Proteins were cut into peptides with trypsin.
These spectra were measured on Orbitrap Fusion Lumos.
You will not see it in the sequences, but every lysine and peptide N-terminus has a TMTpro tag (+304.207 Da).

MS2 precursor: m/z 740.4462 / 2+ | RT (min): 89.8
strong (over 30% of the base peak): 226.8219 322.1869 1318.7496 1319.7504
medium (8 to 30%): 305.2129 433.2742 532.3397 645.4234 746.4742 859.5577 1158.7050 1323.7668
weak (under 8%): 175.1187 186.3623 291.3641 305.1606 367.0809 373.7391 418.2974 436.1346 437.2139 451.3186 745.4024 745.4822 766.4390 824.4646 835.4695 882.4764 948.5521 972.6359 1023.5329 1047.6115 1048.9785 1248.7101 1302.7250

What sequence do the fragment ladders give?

At charge 2+, a precursor m/z of 740.4462 gives a neutral mass of 1478.878 Da.

We read the y series from the C-terminus, starting from water plus a proton (19.018):
y1 175.1187: +156.1009 = R
y2 322.1869: +147.0682 = F
y3 437.2139: +115.0270 = D
y? 835.4695: +398.2556 = a gap (residues unknown)
y? 948.5521: +113.0826 = L/I
y? 1047.6115: +99.0594 = V
The last y ion falls 432.27 short of MH+, which corresponds to Q with the terminal +304.21

The b series goes from the N-terminus, and its starting value is a proton (1.007):
b1 433.2742: +432.2669 = Q with the terminal +304.21
b2 532.3397: +99.0655 = V
b3 645.4234: +113.0837 = L/I
b4 746.4742: +101.0508 = T
b5 859.5577: +113.0835 = L/I
b6 972.6359: +113.0782 = L/I
b? 1158.7050: +186.0691 = a mass that would fit W, or A + D, or E + G
Whole peptide (MH+, less water) minus the last b ion: 303.17 = a mass that would fit F + R

Between the cleavages of b 972.6359 and y 437.2139, by the precursor mass: 71.04 = A

The peptide assignment is QVLTLIADFR, for which the calculated mass is 1478.878 Da. The ladders do not distinguish L from I.

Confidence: 99%
Assignments: 175.12 -> y1, 305.16 -> y2-NH3, 305.21 -> intact tag, 322.19 -> y2, 433.27 -> b1, 437.21 -> y3, 532.34 -> b2, 645.42 -> b3, 746.47 -> b4, 835.47 -> y7, 859.56 -> b5, 948.55 -> y8, 972.64 -> b6, 1047.61 -> y9, 1158.71 -> b8